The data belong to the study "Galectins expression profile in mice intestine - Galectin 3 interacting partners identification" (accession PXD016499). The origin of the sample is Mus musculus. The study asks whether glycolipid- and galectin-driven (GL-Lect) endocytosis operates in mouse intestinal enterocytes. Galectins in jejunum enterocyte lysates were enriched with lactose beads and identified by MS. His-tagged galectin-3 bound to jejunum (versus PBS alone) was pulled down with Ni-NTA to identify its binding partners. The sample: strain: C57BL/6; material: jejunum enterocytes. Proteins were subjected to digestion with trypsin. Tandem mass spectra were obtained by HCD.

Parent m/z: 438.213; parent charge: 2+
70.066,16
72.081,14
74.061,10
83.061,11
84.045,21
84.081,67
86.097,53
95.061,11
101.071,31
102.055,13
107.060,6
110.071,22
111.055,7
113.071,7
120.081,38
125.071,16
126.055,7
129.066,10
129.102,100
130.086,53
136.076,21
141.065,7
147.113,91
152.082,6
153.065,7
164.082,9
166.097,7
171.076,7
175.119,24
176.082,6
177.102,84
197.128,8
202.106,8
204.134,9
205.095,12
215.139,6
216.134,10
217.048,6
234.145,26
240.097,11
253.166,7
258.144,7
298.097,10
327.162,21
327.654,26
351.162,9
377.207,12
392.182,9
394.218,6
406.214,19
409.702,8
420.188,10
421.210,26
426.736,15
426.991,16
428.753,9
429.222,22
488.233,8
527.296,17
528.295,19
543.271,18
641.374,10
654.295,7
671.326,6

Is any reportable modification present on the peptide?
Yes, the peptide is modified: carbamidomethylation on C5.

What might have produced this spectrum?
GFQHC(cam)VK (0.98)

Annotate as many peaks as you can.
immonium V 72.08
immonium Q-17 84.05
immonium K-17 84.08
immonium Q 101.07
immonium H 110.07
immonium F 120.08
y1-18 129.10
y1-17 130.09
y1 147.11
a2 177.10
b2 205.10
y5-17^2+ 327.65
y3 406.21
y6^2+ 409.70
y4 543.27
y5-17 654.30
y5 671.33